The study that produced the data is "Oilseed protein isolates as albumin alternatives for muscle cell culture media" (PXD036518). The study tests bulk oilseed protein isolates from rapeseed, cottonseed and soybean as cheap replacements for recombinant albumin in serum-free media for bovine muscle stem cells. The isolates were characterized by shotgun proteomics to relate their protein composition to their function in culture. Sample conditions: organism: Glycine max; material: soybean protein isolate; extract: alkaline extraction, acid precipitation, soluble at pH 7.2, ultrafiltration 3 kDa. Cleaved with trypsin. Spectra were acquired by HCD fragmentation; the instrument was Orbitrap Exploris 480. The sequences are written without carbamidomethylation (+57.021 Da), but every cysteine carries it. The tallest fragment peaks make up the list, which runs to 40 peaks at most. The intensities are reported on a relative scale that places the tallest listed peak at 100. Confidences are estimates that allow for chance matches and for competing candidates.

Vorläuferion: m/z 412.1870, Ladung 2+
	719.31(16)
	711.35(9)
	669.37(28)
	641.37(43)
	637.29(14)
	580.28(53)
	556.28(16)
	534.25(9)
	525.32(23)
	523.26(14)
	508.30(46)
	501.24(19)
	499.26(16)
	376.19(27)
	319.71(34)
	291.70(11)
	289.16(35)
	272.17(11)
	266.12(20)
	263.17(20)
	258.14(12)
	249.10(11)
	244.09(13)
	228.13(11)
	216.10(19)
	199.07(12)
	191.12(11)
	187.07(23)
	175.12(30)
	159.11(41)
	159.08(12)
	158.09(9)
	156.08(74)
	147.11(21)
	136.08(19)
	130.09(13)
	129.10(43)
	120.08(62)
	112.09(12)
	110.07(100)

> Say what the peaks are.
175.12 is y1 +R; 289.16 is y3 +GG; 376.19 is y4 +S; 523.26 is y5 +F; 580.28 is y6 +G; 244.09 is b2 +NE; 158.09 is y1-NH3; 216.10 is a2; 112.09 is R-NH3 immonium; 120.08 is F immonium

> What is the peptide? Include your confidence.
{"NEGFSGGR": "99%"}

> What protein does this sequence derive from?
Defensin-like protein (Q07502, Glycine max), residues 54 to 61 (other genes whose proteins hold it: 3).

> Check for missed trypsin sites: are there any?
Missed sites: 0.

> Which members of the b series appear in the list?
b2.

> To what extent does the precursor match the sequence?
m/z (calc) = 412.1883; error = -3.1 ppm.